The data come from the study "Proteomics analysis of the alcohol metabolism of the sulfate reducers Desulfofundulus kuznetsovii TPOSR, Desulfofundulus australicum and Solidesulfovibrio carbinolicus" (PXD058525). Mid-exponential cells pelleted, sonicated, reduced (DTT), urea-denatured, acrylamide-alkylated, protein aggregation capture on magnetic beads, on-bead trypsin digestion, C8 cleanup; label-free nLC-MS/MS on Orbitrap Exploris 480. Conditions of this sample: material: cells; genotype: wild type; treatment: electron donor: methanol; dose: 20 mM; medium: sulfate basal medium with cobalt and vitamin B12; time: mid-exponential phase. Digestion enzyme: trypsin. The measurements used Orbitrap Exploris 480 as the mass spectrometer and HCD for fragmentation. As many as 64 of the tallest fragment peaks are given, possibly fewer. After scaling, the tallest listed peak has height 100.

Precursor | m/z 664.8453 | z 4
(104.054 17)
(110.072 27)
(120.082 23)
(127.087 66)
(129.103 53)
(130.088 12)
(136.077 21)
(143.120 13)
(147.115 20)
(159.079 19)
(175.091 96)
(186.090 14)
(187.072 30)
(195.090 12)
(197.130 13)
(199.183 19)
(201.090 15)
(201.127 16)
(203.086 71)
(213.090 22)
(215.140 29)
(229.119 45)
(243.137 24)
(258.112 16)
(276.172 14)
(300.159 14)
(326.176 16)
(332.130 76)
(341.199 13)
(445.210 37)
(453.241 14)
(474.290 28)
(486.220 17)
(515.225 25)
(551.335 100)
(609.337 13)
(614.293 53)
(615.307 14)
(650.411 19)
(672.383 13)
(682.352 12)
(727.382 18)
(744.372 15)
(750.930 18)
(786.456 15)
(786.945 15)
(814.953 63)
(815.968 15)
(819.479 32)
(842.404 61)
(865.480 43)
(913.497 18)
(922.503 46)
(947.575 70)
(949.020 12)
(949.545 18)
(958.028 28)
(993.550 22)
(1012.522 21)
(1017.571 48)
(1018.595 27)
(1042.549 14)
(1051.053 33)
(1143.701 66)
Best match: RNEDVIDLGMGNPDLPTPPHIVEK - high
Mods: none | Chemical formula: C115H186N32O38S | Precursor error: +7.3 ppm | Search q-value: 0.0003 | Precursor neutral mass: 2655.352 Da
Annotated peaks: y1 +K 147.115, y7 819.479, y9 +PT 1017.571, b2^2 +RN 136.077, b4 +ED 515.225, b4^2 258.112, b5 +V 614.293, b6 +I 727.382, b7 +D 842.404, b9 +LG 1012.522, y1-18 129.103, y1-17 130.088, imm(M) 104.054, imm(H) 110.072
Likely also present: AMELLDAANTGAYGHPVPTVVPLGHK, 4+, precursor 665.35. Ions: b2 203.086, b3 332.130, y5 551.335, y9 947.575, y11 1143.701